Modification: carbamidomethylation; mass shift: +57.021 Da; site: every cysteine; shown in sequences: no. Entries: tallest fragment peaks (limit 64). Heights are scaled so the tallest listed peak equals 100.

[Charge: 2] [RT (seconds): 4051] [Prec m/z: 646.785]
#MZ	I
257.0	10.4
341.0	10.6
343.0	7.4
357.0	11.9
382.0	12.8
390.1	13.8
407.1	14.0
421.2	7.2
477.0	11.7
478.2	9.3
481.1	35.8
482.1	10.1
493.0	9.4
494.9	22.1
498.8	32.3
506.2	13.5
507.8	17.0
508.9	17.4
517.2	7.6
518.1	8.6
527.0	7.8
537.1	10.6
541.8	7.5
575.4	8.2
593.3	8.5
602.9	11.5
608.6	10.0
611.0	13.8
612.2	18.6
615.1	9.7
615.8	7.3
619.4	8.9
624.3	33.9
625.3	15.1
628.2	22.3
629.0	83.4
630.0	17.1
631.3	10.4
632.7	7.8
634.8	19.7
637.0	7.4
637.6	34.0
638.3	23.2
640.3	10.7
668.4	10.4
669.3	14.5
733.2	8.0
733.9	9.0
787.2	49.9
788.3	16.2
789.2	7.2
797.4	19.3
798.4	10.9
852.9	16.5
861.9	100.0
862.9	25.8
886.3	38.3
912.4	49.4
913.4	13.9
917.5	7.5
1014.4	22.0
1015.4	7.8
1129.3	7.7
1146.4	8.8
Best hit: YDQVM(+31.99)SFGWK
Confidence in the match: highly likely, 90%
Share of listed intensity explained: 30%; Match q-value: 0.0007; Protein: NADH-quinone oxidoreductase subunit H (nuoH, P0AFD5); Residues: 294-303; Neutral mass: 1291.555 Da
Peaks accounted for: y3 = 390.1, b3 = 407.1, y8-H2O++ = 498.8, b4 = 506.2, y8++ = 507.8, y4 = 537.1, y5 = 624.3, y5 M+1 = 625.3, parent-H2O++ = 637.6, b5 = 669.3, y6 = 787.2, y6 M+1 = 788.3, y7 = 886.3, y8 = 1014.4, y8 M+1 = 1015.4, b9 = 1146.4

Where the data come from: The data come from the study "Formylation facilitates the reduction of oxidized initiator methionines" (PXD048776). Species sampled: Escherichia coli. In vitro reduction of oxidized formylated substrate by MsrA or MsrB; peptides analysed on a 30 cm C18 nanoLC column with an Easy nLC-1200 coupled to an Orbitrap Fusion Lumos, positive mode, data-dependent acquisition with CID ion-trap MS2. Experimental condition: method: C18 nanoLC, Orbitrap Fusion Lumos, positive mode, DDA CID. The proteins had been digested by trypsin. Fragmentation mode: CID. MS2 resolution: low (0.5 m/z tolerance).